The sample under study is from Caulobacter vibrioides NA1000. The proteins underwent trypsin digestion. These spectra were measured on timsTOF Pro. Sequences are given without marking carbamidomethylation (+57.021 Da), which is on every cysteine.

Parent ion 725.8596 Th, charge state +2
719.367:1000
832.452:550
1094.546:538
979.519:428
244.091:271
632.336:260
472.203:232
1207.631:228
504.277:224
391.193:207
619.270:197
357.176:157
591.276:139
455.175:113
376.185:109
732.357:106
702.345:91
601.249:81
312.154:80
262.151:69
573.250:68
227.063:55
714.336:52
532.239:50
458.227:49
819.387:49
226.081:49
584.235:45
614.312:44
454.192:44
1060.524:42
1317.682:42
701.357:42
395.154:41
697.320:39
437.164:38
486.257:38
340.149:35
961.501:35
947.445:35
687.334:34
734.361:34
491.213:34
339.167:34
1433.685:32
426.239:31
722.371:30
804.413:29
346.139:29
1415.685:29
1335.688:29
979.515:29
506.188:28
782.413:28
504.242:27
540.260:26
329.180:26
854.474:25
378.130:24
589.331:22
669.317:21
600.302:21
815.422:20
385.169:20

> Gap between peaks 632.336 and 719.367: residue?
That is a gap of 87.031, so it matches serine (S) (residue mass 87.032).

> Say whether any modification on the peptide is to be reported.
No, there is none to report.

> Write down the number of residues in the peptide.
It has 12 residues.

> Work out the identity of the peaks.
m/z 719.37: y6
m/z 832.45: y7
m/z 1094.55: y9
m/z 979.52: y8
m/z 244.09: b2
m/z 632.34: y5
m/z 472.20: b4
m/z 1207.63: y10
m/z 504.28: y4
m/z 391.19: y3
m/z 619.27: b5
m/z 357.18: b3
m/z 591.28: a5
m/z 455.18: b4-NH3
m/z 376.19: int. LDF
m/z 732.36: b6
m/z 702.35: y6-NH3
m/z 262.15: y2
m/z 227.06: b2-NH3
m/z 458.23: int. SQIE
m/z 819.39: b7
m/z 226.08: b2-H2O
m/z 454.19: b4-H2O
m/z 1060.52: b9
m/z 1317.68: y11-H2O
m/z 701.36: y6-H2O
m/z 340.15: b3-NH3
m/z 961.50: y8-H2O
m/z 947.45: b8
m/z 339.17: b3-H2O
m/z 1335.69: y11
m/z 504.24: int. QLDF
m/z 329.18: a3
m/z 815.42: y7-NH3

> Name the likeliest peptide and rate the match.
DQLDFLSQIESR
Estimated probability: 99%

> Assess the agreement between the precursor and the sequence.
The mass error is -3.7 ppm, as the calculated m/z is 725.8623.

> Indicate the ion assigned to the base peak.
m/z 719.367 is due to y6, that is, the last 6 residues (SQIESR), charge 1+.